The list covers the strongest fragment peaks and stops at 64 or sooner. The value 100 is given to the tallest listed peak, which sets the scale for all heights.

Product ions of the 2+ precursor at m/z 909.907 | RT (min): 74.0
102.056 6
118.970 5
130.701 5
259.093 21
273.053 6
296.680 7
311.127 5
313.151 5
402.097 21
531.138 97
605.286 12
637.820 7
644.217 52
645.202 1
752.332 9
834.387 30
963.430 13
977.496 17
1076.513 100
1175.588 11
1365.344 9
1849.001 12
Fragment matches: imm. E = 102.06; EE internal = 259.09; b2 = 273.05; b3 = 402.10; b4 = 531.14; y5 = 605.29; b5 = 644.22; y7 = 834.39; y8 = 963.43; y9 = 1076.51; y10 = 1175.59
Sequence: C[+39.9949]EEELVLETQNNTEK (more likely than not)

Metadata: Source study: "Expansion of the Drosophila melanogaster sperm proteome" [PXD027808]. The sample is from Drosophila melanogaster. The sample: strain: w1118; material: sperm from seminal vesicles; time: 7 days old; medium: cornmeal medium. The proteins underwent trypsin digestion. Recorded on Q Exactive.